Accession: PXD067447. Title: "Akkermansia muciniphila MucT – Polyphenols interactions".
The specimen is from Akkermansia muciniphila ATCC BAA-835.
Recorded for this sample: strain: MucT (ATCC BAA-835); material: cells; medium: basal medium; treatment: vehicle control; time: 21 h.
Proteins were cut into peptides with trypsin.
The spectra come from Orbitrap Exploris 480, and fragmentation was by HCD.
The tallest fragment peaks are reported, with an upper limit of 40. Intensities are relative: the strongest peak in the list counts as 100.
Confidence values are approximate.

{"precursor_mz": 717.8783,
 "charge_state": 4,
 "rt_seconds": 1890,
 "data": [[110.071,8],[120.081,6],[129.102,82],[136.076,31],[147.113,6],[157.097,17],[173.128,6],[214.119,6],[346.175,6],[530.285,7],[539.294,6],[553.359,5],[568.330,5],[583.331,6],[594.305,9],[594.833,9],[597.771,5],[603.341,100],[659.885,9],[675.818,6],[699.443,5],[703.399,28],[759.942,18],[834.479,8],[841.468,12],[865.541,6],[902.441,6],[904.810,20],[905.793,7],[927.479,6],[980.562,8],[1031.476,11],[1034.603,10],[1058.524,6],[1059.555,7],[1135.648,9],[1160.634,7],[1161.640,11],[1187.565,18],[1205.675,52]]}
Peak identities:
147.113 → y1 +K
553.359 → y4 +RIH
865.541 → y7 +NVV
980.562 → y8 +D
1205.675 → y10 +PQ
603.341 → y10(2+)
659.885 → y11(2+) +I
703.399 → y12(2+) +S
759.942 → y13(2+) +L
841.468 → y14(2+) +Y
904.810 → y24(3+)
157.097 → b2 +GV
214.119 → b3 +G
583.331 → b6 +VNR
1058.524 → b11
1187.565 → b12 +E
675.818 → b13(2+) +Y
594.833 → y10-NH3(2+)
129.102 → a2
110.071 → H immonium
120.081 → F immonium
136.076 → Y immonium
Proposed peptide: GVGVNRPGCFAEYLSIPQDNVVRIHK - confident
Calculated monoisotopic mass: 2867.4865 Da
Mass error: -0.8 ppm
Bond coverage: 13 of 25
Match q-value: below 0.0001
Protein match: L-threonine 3-dehydrogenase (tdh, B2UMC7)
Taxon: Akkermansia muciniphila